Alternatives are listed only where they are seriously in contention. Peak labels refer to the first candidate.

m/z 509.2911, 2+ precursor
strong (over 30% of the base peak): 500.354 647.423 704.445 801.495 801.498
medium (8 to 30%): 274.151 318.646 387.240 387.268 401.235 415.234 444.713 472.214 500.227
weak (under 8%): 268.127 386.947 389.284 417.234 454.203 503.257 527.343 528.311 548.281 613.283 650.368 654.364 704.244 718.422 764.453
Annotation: 387.268: y3 | 415.234: int PGFI | 500.354: y4 | 647.423: y5 | 704.445: y6 | 801.498: y7
Interpretation: ESPGFIIVR, 99%
Error: +2.1 ppm
Explained intensity: 60%
Bond coverage: 5 of 8
Species: Flavobacterium johnsoniae
Precursor neutral mass: 1016.568 Da
Order not fixed by the main ion series: E1-S2, I7-R9

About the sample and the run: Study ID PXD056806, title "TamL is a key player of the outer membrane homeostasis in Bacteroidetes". In terms of species, the sample is from Flavobacterium johnsoniae. Sample conditions: medium: CYE medium. Proteins were digested with trypsin. Instrument used: timsTOF Pro.